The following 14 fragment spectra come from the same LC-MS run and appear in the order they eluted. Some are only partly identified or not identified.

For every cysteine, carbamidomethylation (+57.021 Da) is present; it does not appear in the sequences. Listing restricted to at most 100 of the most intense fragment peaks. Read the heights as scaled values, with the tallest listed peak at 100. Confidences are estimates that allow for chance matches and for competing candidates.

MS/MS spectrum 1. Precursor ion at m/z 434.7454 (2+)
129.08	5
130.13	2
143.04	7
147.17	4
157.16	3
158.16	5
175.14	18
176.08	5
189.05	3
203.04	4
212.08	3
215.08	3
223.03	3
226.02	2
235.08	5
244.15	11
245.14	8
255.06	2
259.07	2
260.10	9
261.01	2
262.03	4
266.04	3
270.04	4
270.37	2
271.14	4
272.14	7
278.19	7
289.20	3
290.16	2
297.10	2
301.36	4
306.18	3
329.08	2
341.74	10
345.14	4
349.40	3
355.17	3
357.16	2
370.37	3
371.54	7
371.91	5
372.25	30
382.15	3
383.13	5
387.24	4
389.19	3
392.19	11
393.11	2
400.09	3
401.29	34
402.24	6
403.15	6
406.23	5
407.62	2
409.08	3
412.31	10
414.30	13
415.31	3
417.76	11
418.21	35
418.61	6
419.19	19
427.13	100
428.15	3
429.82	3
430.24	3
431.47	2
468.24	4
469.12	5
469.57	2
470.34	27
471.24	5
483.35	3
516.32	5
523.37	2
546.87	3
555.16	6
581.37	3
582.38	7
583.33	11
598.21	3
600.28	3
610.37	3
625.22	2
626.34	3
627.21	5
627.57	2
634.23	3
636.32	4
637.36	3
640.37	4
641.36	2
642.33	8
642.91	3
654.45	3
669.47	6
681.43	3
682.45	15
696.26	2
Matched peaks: 175.14 y1, 260.10 a3, 272.14 y2, 341.74 y6^2, 401.29 b4, 402.24 b4 isotope, 581.37 y5, 682.45 y6
Sequences that fit:
  EGTLVPPR 75%

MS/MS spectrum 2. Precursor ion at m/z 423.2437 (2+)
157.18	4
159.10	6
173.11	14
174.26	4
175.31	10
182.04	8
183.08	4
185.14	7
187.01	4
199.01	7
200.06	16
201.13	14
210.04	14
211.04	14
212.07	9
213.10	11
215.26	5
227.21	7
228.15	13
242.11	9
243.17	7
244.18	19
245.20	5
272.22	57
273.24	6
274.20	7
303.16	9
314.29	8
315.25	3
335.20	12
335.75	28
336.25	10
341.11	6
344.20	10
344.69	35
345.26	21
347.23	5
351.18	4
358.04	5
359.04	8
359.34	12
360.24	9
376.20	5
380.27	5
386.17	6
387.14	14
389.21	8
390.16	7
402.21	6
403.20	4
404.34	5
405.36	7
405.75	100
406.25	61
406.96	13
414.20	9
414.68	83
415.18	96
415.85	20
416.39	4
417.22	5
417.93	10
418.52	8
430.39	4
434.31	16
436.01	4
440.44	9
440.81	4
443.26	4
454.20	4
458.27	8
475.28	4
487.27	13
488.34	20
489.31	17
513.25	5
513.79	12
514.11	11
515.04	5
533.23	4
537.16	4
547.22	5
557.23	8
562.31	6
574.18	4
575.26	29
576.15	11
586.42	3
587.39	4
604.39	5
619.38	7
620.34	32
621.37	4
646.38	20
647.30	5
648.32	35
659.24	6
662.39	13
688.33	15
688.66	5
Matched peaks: none made
Sequences that fit: unassigned

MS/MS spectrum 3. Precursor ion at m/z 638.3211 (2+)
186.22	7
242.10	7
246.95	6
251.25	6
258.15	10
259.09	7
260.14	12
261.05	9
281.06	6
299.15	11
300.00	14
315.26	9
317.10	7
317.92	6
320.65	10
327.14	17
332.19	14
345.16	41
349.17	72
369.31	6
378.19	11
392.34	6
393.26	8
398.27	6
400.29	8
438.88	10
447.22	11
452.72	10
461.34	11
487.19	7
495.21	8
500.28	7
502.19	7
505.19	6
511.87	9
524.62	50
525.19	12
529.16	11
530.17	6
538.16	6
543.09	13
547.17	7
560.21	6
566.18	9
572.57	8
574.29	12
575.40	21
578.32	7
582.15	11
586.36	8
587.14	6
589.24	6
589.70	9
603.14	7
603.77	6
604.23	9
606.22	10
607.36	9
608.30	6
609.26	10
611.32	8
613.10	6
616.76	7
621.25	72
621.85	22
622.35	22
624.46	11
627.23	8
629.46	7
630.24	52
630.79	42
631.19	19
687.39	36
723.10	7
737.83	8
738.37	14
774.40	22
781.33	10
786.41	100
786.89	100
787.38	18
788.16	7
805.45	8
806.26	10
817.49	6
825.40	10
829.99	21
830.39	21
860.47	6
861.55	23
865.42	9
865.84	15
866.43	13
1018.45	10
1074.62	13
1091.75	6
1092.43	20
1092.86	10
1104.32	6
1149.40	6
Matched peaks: none made
Sequences that fit: no confident match

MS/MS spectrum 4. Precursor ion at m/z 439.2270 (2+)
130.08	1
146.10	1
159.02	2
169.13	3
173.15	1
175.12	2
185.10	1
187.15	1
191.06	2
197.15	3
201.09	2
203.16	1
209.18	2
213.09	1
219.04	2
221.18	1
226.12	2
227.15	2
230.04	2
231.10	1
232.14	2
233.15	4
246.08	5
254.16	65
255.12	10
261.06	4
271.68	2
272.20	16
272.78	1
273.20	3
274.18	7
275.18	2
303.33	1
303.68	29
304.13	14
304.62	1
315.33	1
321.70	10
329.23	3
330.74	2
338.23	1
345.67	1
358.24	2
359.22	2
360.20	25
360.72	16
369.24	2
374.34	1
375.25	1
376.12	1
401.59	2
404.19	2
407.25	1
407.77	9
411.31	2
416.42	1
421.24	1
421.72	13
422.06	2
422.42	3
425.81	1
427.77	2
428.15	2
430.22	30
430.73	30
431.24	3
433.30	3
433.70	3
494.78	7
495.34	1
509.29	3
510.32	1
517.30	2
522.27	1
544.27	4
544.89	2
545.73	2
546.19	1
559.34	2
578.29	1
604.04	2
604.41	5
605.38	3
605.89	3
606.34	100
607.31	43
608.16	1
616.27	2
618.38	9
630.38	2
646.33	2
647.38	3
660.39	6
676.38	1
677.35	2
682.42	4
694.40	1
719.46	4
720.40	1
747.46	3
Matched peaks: none made
Sequences that fit: no peptide assigned

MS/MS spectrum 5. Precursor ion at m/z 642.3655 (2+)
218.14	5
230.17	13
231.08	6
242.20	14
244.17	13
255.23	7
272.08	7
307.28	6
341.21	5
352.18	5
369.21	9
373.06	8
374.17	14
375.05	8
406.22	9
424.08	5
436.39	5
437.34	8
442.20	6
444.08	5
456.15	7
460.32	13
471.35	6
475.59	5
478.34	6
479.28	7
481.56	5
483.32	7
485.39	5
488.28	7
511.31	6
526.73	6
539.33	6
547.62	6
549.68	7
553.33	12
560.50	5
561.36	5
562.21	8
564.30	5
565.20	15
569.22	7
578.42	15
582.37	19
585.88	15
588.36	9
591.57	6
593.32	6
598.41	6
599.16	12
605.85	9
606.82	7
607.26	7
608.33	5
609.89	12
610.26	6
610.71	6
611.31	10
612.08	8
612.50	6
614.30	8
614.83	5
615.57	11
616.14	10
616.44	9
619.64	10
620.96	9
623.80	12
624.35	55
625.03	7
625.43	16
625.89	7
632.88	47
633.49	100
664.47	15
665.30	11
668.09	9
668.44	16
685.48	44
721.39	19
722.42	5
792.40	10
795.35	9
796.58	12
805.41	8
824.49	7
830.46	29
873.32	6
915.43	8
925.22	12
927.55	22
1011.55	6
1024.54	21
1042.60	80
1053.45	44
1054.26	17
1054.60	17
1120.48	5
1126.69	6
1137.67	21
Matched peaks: none made
Sequences that fit: not identified

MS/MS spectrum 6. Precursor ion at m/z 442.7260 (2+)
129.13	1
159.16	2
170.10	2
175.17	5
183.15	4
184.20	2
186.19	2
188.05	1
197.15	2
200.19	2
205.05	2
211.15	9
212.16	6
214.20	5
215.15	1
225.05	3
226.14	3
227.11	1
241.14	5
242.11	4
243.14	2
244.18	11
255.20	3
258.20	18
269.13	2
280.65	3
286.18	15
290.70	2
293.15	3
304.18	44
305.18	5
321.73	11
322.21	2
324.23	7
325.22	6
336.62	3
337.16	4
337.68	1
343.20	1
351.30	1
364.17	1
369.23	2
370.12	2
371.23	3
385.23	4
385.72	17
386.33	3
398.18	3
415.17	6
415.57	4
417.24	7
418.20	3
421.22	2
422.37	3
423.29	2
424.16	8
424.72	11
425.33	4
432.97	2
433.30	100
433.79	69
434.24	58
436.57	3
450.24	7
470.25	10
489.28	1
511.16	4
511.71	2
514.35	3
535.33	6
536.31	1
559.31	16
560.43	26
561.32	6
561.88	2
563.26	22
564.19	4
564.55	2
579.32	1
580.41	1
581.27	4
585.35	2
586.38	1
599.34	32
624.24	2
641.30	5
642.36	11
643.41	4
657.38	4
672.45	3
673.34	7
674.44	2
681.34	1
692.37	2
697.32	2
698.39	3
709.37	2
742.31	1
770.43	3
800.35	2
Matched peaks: 244.18 y2, 258.20 a2, 286.18 b2, 415.17 b3, 433.30 parent-H2O^2, 470.25 y4, 581.27 y5-H2O, 599.34 y5, 641.30 b5, 698.39 y6
Sequences that fit:
  WVEPEPK 60%

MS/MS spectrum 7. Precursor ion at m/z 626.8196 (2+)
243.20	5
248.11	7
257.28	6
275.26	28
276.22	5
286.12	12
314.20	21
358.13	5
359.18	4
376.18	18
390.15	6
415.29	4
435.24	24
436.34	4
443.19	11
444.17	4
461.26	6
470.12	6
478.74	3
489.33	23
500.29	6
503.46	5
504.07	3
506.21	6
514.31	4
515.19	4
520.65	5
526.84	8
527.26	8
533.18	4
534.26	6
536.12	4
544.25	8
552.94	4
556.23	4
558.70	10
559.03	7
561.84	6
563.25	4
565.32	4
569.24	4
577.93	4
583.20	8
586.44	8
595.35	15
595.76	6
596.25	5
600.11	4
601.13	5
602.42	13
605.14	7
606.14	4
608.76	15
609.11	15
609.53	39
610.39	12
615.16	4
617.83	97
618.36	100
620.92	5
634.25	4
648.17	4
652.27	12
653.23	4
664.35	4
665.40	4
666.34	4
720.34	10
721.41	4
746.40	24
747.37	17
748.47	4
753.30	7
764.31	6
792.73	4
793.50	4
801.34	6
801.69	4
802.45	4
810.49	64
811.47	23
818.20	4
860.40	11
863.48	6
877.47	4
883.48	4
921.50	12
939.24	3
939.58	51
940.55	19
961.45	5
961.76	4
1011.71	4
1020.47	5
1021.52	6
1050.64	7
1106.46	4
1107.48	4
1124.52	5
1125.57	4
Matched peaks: 248.11 y2, 275.26 b2-NH3, 376.18 y3, 435.24 b3-NH3, 436.34 b3-NH3 isotope, 489.33 y4, 506.21 b4-NH3, 602.42 y5, 617.83 parent-H2O^2, 634.25 b5-NH3, 746.40 b6-H2O, 764.31 b6, 860.40 b7-NH3, 877.47 b7, 961.45 y8, 1124.52 y9, 1125.57 y9 isotope
Sequences that fit:
  QYCAQLIQTK 90%
Bond coverage: 6 of 9
Organism: Prymnesium parvum
Order not shown by the fragments: C3-Q5, T9-K10

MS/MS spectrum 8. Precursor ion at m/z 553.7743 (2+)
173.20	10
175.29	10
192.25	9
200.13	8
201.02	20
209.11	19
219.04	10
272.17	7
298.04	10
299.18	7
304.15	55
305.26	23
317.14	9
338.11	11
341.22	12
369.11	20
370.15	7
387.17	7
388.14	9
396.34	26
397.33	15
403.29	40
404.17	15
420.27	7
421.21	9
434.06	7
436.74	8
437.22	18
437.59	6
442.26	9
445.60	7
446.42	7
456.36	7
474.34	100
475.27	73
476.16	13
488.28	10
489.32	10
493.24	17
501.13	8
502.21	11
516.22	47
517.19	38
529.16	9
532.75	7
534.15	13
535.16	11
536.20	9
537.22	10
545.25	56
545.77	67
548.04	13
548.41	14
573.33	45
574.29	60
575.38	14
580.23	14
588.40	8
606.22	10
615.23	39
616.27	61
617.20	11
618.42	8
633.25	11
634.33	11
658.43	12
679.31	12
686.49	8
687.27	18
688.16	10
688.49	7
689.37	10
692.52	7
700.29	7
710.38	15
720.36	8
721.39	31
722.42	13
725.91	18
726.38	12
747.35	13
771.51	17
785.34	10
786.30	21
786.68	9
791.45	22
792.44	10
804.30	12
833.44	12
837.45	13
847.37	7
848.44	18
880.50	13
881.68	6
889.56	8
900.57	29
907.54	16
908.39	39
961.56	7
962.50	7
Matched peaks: none made
Sequences that fit: unidentified

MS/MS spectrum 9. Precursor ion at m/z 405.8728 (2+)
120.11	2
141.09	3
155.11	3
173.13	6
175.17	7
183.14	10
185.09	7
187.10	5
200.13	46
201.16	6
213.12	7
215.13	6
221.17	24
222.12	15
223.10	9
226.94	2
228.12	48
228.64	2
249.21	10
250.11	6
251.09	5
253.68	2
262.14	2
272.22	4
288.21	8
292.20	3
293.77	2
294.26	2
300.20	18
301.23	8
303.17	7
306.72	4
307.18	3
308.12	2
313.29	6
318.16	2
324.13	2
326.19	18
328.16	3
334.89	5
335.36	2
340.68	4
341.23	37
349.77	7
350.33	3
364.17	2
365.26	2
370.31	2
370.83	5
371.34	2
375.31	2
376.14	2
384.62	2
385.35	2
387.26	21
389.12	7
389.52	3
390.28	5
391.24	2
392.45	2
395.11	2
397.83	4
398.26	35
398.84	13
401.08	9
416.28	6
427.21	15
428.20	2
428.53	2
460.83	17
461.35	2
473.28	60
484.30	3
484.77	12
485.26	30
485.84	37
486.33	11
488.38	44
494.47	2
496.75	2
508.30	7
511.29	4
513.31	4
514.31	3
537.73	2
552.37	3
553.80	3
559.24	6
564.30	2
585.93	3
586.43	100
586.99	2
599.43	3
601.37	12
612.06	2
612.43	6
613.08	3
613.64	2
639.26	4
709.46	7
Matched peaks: none made
Sequences that fit: not identified

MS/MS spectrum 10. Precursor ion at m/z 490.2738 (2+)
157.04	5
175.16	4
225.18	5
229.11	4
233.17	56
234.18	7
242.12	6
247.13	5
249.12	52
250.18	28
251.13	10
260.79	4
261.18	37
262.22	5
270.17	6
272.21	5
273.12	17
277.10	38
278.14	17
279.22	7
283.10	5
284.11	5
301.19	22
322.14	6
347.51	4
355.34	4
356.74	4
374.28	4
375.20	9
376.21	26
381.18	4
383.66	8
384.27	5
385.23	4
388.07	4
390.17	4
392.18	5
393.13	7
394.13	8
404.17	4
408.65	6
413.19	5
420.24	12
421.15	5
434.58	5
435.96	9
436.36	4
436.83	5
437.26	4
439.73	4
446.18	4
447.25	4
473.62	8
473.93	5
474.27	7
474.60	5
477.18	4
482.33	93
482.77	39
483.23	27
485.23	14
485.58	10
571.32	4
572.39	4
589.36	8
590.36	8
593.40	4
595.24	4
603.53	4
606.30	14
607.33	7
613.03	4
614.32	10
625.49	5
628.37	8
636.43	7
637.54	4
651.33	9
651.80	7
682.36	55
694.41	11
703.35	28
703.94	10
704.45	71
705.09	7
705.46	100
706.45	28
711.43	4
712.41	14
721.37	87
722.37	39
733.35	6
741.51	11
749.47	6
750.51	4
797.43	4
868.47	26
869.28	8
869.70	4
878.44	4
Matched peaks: none made
Sequences that fit: unassigned

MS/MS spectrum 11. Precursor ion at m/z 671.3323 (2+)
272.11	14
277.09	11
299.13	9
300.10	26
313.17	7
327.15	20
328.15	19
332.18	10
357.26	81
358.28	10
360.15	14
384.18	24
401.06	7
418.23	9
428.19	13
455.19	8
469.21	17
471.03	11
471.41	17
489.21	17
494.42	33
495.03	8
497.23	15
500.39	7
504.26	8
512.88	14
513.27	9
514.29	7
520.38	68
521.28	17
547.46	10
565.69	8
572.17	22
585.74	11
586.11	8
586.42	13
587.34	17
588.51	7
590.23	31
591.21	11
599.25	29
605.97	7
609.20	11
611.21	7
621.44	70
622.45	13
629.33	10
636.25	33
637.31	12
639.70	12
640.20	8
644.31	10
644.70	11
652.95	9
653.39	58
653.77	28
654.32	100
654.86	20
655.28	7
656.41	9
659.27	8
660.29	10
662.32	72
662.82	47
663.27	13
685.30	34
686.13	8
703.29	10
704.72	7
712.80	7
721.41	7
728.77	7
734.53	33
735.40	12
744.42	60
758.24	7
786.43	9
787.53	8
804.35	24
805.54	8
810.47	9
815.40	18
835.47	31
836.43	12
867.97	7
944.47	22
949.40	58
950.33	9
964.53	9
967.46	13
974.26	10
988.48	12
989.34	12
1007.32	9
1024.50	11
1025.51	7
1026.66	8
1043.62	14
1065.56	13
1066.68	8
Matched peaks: 277.09 b2, 357.26 y3, 358.28 y3 isotope, 360.15 b3-H2O, 489.21 b4-H2O, 520.38 y4, 521.28 y4 isotope, 590.23 b5-H2O, 591.21 b5-H2O isotope, 621.44 y5, 622.45 y5 isotope, 662.32 parent-H2O^2, 721.41 b6, 734.53 y6, 735.40 y6 isotope, 804.35 b7-H2O, 805.54 b7-H2O isotope, 835.47 y7, 836.43 y7 isotope, 964.53 y8, 967.46 b8-H2O, 1065.56 y9, 1066.68 y9 isotope
Sequences that fit:
  EM[Oxidation]TETLTYPLK 90%
Bond coverage: 7 of 10
Organism: Prymnesium parvum
Order not shown by the fragments: E1-M2, P9-K11

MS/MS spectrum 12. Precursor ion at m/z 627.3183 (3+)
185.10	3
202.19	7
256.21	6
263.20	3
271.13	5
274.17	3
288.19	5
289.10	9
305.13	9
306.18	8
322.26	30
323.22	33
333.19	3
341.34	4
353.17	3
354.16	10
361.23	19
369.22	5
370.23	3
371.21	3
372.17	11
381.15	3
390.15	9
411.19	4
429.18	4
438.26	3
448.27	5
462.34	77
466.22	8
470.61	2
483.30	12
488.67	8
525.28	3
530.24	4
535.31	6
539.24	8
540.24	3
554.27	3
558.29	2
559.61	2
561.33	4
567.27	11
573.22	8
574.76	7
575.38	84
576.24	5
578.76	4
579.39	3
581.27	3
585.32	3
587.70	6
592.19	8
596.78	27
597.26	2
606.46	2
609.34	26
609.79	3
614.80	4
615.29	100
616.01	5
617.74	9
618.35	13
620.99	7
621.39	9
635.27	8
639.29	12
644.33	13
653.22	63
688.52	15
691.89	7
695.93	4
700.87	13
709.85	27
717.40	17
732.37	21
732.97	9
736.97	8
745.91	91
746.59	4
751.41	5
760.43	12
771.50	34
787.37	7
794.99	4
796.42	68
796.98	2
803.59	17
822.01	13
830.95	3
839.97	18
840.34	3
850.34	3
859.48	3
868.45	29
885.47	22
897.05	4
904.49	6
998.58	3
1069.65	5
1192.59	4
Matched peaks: none made
Sequences that fit: none found

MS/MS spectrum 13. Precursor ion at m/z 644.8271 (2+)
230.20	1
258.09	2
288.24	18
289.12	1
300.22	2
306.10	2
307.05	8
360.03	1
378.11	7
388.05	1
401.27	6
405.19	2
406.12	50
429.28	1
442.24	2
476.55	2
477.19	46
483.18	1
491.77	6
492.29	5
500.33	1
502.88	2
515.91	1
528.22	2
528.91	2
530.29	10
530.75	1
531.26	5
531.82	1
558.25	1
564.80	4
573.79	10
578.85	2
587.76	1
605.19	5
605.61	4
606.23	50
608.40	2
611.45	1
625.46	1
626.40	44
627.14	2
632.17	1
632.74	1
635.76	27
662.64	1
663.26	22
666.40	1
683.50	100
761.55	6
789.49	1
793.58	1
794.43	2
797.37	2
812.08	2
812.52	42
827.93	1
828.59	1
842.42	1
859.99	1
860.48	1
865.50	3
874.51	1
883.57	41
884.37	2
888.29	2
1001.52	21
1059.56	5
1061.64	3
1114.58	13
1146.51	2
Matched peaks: none made
Sequences that fit: no reliable match

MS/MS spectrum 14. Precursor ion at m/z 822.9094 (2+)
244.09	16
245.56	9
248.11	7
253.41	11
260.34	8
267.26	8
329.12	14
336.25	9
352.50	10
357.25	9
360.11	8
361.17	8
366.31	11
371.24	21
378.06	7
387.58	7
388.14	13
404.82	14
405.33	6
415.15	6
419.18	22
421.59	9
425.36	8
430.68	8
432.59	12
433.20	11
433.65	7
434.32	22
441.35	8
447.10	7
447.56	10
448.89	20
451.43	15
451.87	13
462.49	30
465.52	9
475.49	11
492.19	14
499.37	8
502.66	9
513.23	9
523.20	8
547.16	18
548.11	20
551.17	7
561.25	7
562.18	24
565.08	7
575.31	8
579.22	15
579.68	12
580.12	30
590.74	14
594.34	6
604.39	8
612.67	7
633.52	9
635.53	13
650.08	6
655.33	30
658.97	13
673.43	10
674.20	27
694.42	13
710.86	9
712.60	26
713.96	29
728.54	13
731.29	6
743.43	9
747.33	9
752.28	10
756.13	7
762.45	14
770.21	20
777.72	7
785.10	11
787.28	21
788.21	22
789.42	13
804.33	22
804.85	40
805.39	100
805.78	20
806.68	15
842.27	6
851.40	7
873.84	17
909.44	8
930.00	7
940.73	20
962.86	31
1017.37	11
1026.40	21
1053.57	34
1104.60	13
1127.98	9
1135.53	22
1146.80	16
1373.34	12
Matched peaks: none made
Sequences that fit: not identified

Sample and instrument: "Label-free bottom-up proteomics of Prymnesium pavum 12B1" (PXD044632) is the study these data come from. In terms of species, the sample is from Prymnesium parvum. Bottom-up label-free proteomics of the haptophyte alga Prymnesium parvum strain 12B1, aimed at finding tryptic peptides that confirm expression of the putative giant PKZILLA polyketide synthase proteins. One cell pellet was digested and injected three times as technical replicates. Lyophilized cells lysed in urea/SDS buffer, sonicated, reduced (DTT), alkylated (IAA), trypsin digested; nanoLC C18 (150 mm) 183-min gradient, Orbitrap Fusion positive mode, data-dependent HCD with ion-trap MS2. Sample details: strain: 12B1; material: lyophilized cell pellet; extract: tryptic peptides (urea/SDS lysate). Digest: trypsin. Spectra from Orbitrap Fusion, fragmentation method CID. The fragment scans are low resolution (about ±0.5 m/z).